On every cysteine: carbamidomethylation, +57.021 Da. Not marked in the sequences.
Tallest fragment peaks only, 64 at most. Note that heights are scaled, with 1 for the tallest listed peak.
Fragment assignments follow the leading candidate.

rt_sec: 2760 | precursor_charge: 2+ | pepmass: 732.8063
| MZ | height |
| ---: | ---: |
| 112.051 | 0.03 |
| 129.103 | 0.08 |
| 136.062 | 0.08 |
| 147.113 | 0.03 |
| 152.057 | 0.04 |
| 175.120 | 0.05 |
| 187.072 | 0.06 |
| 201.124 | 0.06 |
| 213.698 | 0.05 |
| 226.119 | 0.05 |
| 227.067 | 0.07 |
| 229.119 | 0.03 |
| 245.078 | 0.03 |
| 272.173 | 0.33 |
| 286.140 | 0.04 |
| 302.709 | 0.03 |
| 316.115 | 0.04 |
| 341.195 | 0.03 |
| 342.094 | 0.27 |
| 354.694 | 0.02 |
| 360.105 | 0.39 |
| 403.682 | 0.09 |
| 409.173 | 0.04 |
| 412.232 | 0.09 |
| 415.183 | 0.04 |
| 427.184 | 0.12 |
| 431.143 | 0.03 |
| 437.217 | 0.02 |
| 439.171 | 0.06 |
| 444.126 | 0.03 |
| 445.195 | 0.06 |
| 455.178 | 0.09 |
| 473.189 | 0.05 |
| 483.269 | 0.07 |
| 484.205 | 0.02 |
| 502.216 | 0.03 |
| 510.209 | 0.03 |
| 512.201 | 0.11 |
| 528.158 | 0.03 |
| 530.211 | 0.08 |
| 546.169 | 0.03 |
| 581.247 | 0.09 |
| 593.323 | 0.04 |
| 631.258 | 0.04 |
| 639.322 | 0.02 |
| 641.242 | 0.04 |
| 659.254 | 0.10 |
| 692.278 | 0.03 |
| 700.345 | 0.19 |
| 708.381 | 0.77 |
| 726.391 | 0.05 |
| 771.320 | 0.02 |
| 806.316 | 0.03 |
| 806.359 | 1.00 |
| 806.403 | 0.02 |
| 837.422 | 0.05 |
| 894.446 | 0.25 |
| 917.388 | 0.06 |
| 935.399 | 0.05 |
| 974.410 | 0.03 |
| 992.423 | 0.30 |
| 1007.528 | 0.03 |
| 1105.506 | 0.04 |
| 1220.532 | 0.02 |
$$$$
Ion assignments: y1 +R 175.120, y2 +P 272.173, y3 +S[Phospho] 439.171, y4 +A 510.209, y5 +A 581.247, y7 +PQ 806.359, y7 2+ 403.682, y8 +E 935.399, y9 +G 992.423, y10 +L 1105.506, y11 +D 1220.532, b2 +ED 245.078, b3 +D 360.105, b4 +L 473.189, b5 +G 530.211, b6 +E 659.254, y3-H3PO4 341.195, y4-H3PO4 412.232, y5-H3PO4 483.269, y6-NH3 692.278, y7-H3PO4 708.381, y7-H3PO4 2+ 354.694, y8-H3PO4 837.422, y8-H2O 917.388, y9-H3PO4 894.446, y9-H2O 974.410, y10-H3PO4 1007.528, b2-H2O 227.067, b3-H2O 342.094, b4-H2O 455.178, b5-H2O 512.201, b6-H2O 641.242, a4 445.195, a5 502.216, a6 631.258, int GE 187.072, int DL-CO 201.124, int PQ 226.119, int DL 229.119, int DLG 286.140, int DLGE 415.183
First choice: EDDLGEPQAAS[Phospho]PR
Est. probability: 99%
Other contenders: -
Precursor mass error: +3.5 ppm
Share of listed intensity explained: 83%
Bond coverage: 10 of 12
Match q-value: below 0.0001
From protein: G protein-regulated inducer of neurite outgrowth 3 (GPRIN3, Q6ZVF9)
Position in protein: 22-34
Species: Homo sapiens
Precursor neutral mass: 1463.598 Da
Order not fixed by the main ion series: E1-D2, P7-Q8

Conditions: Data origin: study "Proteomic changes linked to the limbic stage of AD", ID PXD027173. Taxonomy: Homo sapiens. Cryostat sections lysed in SDS/DTT, alkylated, ethanol precipitated; lysines chemically acetylated with NAS-d3 for global/acetylome, or Fe(III)-IMAC phosphopeptide enrichment; tryptic digestion; nanoLC C18 on Q Exactive HF-X, top20 or top15 DDA. Conditions of this sample: material: brain tissue, perirhinal cortex; clinical group: Alzheimer's disease (Braak stage III-IV); extract: Fe(III)-IMAC phosphopeptide enrichment. The sample was digested using trypsin. Frag. method: HCD.